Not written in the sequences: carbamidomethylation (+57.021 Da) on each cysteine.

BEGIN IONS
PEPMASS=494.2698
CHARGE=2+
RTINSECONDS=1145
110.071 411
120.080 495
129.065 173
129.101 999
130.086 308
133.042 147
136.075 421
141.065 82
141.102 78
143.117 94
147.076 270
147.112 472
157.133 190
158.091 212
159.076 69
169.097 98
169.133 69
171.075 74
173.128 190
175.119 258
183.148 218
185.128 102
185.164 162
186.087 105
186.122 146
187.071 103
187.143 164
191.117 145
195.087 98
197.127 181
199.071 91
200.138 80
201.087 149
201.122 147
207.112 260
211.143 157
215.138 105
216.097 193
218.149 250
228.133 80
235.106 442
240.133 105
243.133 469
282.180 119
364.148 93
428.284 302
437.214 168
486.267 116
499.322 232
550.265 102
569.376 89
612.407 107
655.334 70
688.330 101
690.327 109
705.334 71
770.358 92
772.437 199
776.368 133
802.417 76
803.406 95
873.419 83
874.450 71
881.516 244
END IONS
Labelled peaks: 147.11 y1 +K | 218.15 y2 +A | 428.28 y4 +PI | 499.32 y5 +A | 612.41 y6 +L | 772.44 y7 +C | 216.10 b2 +TN | 129.10 y1-H2O | 130.09 y1-NH3 | 200.14 y2-H2O | 201.12 y2-NH3 | 199.07 b2-NH3 | 133.04 imm. C(cam)
Possible identities:
1) TNCLAPIAK [low, 50%]
2) TNCLAPLAK [low, 50%]
Measured neutral mass: 986.525 Da

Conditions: Sample details: organism: human gut metagenome; material: feces (ex vivo cultured gut microbiota). Protease used: trypsin. Which instrument and fragmentation? Orbitrap Exploris 480 and HCD.